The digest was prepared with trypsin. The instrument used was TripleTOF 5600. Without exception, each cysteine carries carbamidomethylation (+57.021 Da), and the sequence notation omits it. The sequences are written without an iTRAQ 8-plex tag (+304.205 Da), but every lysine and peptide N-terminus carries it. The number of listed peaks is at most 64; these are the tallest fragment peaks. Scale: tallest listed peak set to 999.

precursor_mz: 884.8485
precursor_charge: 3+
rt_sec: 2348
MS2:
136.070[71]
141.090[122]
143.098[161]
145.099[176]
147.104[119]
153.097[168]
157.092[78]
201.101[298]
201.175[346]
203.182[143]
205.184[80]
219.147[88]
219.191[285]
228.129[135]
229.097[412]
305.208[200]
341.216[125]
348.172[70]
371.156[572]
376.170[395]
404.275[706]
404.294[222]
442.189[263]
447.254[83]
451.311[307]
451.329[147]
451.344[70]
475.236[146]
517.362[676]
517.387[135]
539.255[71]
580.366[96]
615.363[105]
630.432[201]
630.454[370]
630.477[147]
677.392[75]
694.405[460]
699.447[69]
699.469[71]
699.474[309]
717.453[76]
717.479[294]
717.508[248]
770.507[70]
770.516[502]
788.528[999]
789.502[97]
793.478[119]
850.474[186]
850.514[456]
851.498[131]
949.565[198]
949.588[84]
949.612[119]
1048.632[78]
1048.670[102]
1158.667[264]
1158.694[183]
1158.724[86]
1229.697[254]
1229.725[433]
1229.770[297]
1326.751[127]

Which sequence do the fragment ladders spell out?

Precursor record: m/z 884.8485 | charge 3+ | neutral mass 2651.524 Da.

Here is the y series, read from the C-terminus and starting from water plus a proton (19.018):
y1 451.311: +432.293 = K(+304.21)
y2 580.366: +129.055 = E
y3 694.405: +114.039 = N
y4 793.478: +99.073 = V
y ion 949.565: +156.087 = maybe R, or G + V; order not shown
y ion 1048.632: +99.067 = V
Whole peptide (MH+) minus the last y ion: 1603.90 = an unresolved gap

b series, reading in from the N-terminus, initial value a proton (1.007):
b1 404.275: +403.268 = V with the terminal +304.21
b2 517.362: +113.087 = L/I
b3 630.454: +113.092 = L/I
b4 717.479: +87.025 = S
b5 788.528: +71.049 = A
b ion 1158.667: +370.139 = an unresolved gap
b ion 1229.697: +71.030 = A
b ion 1326.751: +97.054 = P

Between the cleavages of b 1326.751 and y 1048.632, by the precursor mass: 278.16 = an unresolved gap

These singly charged ions give only part of the sequence: VLLSA<370.139>AP<278.16>V<156.087>VNEK. Leu and Ile weigh the same, so both are written L.

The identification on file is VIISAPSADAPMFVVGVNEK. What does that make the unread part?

PSAD accounts for the 370.139 gap (calc. 370.149).
MF accounts for the 278.16 gap (calc. 278.109).
VG accounts for the 156.087 gap (calc. 156.090).
Whole peptide: calculated 2651.482 Da, measured 2651.524.

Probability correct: 0.99
Annotation: int(PSAD) at 371.156, int(PMF) at 376.170, b1 at 404.275, y1 at 451.311, int(PMFV) at 475.236, b2 at 517.362, y2 at 580.366, b3 at 630.454, y3 at 694.405, b4-H2O at 699.469, b4 at 717.479, b5-H2O at 770.507, b5 at 788.528, y4 at 793.478, y6 at 949.565, y7 at 1048.632, b9 at 1158.667, b10 at 1229.697, b11 at 1326.751